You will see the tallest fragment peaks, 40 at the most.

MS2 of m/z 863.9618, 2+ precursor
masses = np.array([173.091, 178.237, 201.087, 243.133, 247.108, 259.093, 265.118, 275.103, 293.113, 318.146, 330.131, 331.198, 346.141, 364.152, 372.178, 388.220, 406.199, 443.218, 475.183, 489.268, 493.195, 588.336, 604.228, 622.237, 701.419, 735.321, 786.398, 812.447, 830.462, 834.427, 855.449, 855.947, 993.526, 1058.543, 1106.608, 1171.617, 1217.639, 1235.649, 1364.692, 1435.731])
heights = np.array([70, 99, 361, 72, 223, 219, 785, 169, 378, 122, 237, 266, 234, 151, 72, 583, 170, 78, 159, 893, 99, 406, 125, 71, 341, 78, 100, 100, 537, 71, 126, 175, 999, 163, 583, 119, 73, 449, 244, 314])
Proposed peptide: LVDEVLGDAALAAQWR
Certainty: about even
Observed mass: 1725.909 Da
Peak labels:
mz,ion
1058.543,y10
1171.617,y11
855.449,precursor-NH3(2+)
855.947,precursor-NH3(2+) iso1

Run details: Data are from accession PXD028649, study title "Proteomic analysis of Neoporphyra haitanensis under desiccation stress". This one is from Pyropia haitanensis. Sample conditions: material: thalli; treatment: hydrated (control). Proteins were proteolysed with trypsin. Fragmentation was carried out by HCD, with Orbitrap Fusion Lumos as the instrument.